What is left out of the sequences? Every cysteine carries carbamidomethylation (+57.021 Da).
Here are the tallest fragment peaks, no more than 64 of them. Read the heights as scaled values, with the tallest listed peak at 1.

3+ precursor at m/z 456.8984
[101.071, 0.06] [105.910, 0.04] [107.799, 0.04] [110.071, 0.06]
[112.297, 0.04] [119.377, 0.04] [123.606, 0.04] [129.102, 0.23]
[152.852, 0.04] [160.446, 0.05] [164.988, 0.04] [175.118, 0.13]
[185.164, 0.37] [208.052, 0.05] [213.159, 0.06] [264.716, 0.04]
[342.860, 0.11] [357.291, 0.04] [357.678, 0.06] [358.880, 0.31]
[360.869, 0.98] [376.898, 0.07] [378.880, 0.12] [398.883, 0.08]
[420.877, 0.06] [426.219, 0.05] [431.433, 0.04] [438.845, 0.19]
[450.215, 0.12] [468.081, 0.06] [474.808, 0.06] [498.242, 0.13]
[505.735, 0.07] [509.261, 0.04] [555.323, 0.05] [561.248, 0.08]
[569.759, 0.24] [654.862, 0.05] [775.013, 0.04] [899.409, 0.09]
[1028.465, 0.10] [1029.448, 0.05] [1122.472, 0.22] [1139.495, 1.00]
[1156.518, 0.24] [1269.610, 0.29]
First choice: VLQEANCKNHR
Reliability: confident, 99%
Alternative assignments: none
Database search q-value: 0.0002
Protein's organism: Homo sapiens
Precursor neutral mass: 1367.673 Da
Order taken from the database: A5-N6, C7-K8, N9-H10
Peak identities: y1+ +R at 175.118 | y3+ +NH at 426.219 | y5++ +CK at 357.678 | y7+ +AN at 899.409 | y7++ at 450.215 | y8+ +E at 1028.465 | y9+ +Q at 1156.518 | y10+ +L at 1269.610 | b2+ +VL at 213.159 | y8-H2O++ at 505.735 | y9-NH3+ at 1139.495 | y9-H2O++ at 569.759 | a2+ at 185.164 | imm. Q at 101.071 | imm. H at 110.071

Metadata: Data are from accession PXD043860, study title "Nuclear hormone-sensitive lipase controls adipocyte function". The sample was taken from Homo sapiens. Peptides were produced with trypsin as the protease. MS/MS acquired on Q Exactive. Peaks come from MaxQuant's processed lists, in which most multiply charged fragments are given as 1+.